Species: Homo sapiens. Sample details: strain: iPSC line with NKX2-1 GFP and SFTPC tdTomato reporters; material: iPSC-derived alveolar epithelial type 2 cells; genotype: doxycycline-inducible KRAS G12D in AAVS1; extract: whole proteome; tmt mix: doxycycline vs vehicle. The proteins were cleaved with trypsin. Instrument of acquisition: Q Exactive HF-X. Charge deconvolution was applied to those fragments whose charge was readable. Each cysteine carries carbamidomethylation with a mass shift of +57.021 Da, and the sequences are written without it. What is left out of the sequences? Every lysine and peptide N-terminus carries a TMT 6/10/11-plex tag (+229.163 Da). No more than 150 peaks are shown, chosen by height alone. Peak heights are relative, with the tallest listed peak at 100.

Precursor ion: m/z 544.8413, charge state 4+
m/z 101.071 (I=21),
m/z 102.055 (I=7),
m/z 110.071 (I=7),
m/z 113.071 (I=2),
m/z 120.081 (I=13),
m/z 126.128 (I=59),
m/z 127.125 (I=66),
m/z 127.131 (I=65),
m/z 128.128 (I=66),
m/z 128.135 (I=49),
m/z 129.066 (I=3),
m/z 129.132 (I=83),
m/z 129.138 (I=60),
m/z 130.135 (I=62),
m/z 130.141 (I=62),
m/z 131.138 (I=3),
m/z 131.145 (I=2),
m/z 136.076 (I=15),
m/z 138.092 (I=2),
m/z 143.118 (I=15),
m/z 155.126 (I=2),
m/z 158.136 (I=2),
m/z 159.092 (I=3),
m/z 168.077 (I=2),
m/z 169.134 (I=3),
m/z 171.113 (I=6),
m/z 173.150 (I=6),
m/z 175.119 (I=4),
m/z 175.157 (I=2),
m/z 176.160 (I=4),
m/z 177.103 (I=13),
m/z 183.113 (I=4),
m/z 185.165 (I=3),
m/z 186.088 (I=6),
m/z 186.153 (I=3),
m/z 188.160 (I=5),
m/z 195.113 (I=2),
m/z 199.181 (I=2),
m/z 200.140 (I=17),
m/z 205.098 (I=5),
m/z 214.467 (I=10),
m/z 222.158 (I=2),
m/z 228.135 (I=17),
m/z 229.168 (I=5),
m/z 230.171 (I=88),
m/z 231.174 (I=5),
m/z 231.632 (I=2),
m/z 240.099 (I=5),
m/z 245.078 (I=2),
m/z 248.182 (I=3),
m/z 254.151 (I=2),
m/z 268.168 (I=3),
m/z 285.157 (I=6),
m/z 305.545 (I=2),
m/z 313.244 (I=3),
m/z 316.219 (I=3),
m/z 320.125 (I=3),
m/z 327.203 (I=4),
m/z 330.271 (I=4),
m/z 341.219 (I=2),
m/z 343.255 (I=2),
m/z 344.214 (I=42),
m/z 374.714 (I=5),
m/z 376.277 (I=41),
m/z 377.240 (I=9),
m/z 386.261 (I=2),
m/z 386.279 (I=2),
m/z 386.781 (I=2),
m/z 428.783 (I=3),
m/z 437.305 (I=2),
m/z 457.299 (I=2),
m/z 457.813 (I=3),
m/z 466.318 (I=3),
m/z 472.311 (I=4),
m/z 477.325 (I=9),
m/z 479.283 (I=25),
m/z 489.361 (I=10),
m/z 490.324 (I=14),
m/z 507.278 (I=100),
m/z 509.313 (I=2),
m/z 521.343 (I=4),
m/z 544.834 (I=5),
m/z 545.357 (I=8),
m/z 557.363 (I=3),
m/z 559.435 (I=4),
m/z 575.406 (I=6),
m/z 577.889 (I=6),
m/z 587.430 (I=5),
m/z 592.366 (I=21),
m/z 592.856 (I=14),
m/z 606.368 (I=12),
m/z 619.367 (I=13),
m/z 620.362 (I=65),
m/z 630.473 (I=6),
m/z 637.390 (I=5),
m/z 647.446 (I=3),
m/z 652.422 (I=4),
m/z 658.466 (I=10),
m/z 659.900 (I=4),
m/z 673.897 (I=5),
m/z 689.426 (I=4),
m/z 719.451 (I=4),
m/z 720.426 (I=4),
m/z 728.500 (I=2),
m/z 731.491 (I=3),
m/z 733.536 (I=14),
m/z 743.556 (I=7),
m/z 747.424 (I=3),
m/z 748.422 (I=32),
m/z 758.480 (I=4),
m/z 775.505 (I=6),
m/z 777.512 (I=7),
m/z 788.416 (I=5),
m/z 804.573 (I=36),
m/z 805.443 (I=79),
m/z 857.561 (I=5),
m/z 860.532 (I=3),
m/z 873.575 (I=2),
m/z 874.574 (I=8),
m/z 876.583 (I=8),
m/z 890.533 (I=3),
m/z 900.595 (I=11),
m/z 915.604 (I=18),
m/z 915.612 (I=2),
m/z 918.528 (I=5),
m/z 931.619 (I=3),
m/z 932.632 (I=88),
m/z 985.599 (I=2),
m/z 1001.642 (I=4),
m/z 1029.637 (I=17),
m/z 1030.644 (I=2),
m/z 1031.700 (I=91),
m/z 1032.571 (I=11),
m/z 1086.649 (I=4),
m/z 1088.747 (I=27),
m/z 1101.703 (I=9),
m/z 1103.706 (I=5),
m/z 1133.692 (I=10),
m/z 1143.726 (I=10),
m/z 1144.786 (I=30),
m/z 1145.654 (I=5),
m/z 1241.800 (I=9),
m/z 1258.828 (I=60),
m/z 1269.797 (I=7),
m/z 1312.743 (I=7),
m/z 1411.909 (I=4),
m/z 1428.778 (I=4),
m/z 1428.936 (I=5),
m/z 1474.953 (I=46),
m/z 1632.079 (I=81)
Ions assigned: 376.28 is y1, 733.54 is y2, 804.57 is y3, 932.63 is y4, 1031.70 is y5, 1144.79 is y6, 1258.83 is y7, 1428.94 is y9, 557.36 is y11³⁺, 344.21 is b1, 507.28 is b2, 620.36 is b3, 748.42 is b4, 805.44 is b5, 918.53 is b6, 1032.57 is b7, 1145.65 is b8, 915.60 is y4-NH3, 1241.80 is y7-NH3, 1411.91 is y9-NH3, 788.42 is b5-NH3, 316.22 is a1, 479.28 is a2, 592.37 is a3, 720.43 is a4, 890.53 is a6, 143.12 is internal-GI-CO, 171.11 is internal-GI, 186.09 is internal-QG, 200.14 is internal-IN-CO, 228.14 is internal-IN, 285.16 is internal-GIN, 327.20 is internal-NLV, 341.22 is internal-INL, 101.07 is Imm-Q, 136.08 is Imm-Y, 230.17 is intact tag, 126.13 is tag reporter, 127.13 is tag reporter, 127.13 is tag reporter, 128.13 is tag reporter, 128.14 is tag reporter, 129.13 is tag reporter, 129.14 is tag reporter, 130.14 is tag reporter, 130.14 is tag reporter, 131.14 is tag reporter, 131.15 is tag reporter, 231.17 is intact tag iso1
Candidates, best first:
* NYIQGINLVQAKK (secure, 99%)
PTMs: only the fixed ones
Molecular formula: C91[13C]12H173N22[15N]3O25
Mass error: +0.6 ppm
Explained intensity: 71%
Order not shown by the fragments: none